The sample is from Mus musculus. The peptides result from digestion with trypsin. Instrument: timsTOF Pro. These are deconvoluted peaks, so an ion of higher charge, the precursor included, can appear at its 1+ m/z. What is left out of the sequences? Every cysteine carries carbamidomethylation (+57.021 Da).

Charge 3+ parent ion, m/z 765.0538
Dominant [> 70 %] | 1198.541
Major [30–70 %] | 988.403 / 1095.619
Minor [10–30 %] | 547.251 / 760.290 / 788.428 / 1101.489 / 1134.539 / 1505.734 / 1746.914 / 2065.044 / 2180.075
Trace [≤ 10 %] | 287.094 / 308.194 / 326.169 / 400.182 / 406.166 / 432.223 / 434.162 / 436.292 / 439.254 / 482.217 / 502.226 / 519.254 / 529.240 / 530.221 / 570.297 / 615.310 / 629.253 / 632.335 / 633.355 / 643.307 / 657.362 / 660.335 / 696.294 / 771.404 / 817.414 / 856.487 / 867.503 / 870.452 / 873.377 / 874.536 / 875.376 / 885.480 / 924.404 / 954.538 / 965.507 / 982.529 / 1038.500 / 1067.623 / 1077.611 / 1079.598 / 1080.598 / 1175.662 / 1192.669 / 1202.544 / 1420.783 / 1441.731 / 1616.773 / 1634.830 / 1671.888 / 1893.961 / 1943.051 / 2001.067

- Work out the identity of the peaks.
  y3 482.217, y4 629.253, y5 760.290, y6 873.377, y7 988.403, y8 1101.489, y9 1198.541, y12 1505.734, y13^2 817.414, y14 1746.914, y15 1893.961, y17 2065.044, y18 2180.075, b4 400.182, b5 547.251, b6 660.335, b7 788.428, b8 885.480, b9 982.529, b10 1095.619, b11 1192.669, b13 1420.783, y5-CH4SO 696.294, y7-CH4SO 924.404, y9-CH4SO 1134.539, y12-CH4SO 1441.731, b5-H2O 529.240, b5-NH3 530.221, b6-NH3 643.307, b7-NH3 771.404, b9-NH3 965.507, b10-H2O 1077.611, a5 519.254, a6 632.335, a9 954.538, a10 1067.623, PPI internal 308.194, PLD internal 326.169, GNFL internal 432.223, LKPP internal 436.292, IPLD internal 439.254, PLDLM internal 570.297, PPIPLD internal 633.355

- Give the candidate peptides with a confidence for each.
  LDGNFLKPPIPLDLMM(+15.99)CFR (firm, 98%)